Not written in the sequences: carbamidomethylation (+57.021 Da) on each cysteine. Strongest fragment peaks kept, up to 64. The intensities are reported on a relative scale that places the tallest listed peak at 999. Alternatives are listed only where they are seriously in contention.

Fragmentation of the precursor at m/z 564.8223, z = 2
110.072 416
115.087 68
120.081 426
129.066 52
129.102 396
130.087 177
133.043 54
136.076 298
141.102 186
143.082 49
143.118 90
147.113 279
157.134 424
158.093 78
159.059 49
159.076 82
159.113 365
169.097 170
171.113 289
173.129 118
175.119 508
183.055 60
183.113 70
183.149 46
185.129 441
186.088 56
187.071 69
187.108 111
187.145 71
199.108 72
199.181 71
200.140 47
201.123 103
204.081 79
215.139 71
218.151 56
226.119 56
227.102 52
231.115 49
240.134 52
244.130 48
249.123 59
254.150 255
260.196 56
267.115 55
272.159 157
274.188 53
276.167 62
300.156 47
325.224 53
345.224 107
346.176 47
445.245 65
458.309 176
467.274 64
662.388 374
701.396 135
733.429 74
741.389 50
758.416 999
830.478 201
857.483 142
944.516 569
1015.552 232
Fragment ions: 143.118 = int AV-CO, 157.134 = a2+, 158.093 = y1-NH3+, 159.076 = int AS, 159.113 = int SV-CO, 169.097 = int SV-H2O, 171.113 = int AV, 175.119 = y1+, 185.129 = b2+, 187.108 = int SV, 226.119 = int SVG-H2O, 244.130 = int SVG, 254.150 = b3-H2O+, 272.159 = b3+, 274.188 = y2+, 345.224 = y3+, 458.309 = y4+, 701.396 = y6+, 741.389 = y7-NH3+, 758.416 = y7+, 857.483 = y8+, 944.516 = y9+, 1015.552 = y10+
Best hit: LASVGNELAVR
Estimated confidence: confident, 99%
PTMs: none; Molecular formula: C48H85N15O16; Monoisotopic mass: 1127.6299 Da; Error: +0.2 ppm; Bond coverage: 9 of 10; Observed mass: 1127.630 Da

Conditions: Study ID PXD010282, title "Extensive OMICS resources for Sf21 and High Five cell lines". The study's record names Spodoptera frugiperda and Trichoplusia ni. Recorded for this sample: strain: Sf21; material: cells; extract: tryptic peptides, high pH reversed-phase prefractionated; method: MaxQuant Andromeda peak list, HCD FTMS. The peptides result from digestion with trypsin. Fragment m/z values are singly charged equivalents where a charge could be assigned, and as recorded otherwise.